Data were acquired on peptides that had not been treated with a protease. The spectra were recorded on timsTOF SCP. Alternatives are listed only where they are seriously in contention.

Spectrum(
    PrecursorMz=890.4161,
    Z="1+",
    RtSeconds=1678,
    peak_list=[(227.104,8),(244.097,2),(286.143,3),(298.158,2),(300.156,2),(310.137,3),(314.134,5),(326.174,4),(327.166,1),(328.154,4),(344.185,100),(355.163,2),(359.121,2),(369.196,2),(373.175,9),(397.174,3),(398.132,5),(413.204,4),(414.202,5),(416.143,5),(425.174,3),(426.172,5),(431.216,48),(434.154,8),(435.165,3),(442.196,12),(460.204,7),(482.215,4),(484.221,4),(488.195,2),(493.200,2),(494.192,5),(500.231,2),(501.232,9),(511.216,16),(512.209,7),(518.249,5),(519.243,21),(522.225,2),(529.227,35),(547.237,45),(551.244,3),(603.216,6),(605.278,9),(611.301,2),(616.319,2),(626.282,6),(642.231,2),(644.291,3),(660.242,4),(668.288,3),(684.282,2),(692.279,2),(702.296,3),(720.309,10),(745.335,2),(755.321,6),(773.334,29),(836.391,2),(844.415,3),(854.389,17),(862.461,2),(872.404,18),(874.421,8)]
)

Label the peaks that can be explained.
227.10,internal PE
286.14,b3
314.13,internal SPE
326.17,y3-H2O
344.19,y3
355.16,b4-H2O
373.18,b4
413.20,y4-H2O
431.22,y4
442.20,b5-H2O
460.20,b5
500.23,y5-H2O
518.25,y5
519.24,a6
529.23,b6-H2O
547.24,b6
605.28,y6
626.28,b7-H2O
644.29,b7
702.30,y7-H2O
720.31,y7
745.34,a8
755.32,b8-H2O
773.33,b8
872.40,precursor-H2O

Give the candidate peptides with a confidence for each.
GIDSSSPEV (0.99)

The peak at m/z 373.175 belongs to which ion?
Assignment for m/z 373.175: b4, i.e. the first 4 residues (GIDS), charge 1+.